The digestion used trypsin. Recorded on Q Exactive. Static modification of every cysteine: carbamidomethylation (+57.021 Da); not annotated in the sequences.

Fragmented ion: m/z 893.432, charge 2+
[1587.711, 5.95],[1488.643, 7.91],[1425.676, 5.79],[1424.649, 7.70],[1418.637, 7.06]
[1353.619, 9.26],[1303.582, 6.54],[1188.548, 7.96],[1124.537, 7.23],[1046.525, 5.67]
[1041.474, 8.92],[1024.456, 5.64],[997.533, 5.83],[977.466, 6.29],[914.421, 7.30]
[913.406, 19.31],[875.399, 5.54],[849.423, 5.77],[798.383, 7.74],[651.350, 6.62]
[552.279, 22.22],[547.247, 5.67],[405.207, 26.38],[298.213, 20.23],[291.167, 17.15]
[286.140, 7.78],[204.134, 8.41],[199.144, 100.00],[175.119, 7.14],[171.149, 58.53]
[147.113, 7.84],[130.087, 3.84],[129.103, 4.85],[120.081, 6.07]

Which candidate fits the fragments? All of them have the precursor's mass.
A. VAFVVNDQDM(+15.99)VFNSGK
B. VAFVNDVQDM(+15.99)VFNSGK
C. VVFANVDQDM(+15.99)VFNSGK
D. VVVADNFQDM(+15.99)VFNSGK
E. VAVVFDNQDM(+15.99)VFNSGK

VVVADNFQDM(+15.99)VFNSGK, listed as D.

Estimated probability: 0.90
Ion assignments: F immonium at 120.08; y1-18 at 129.10; y1-17 at 130.09; y1 at 147.11; a2 at 171.15; b2 at 199.14; y2 at 204.13; VAD internal at 286.14; y3 at 291.17; b3 at 298.21; y4 at 405.21; y5 at 552.28; y6 at 651.35; y7 at 798.38; y8 at 913.41; y9-64 at 977.47; y9 at 1041.47; y10-64 at 1124.54; y13-64 at 1424.65; y13 at 1488.64; y14 at 1587.71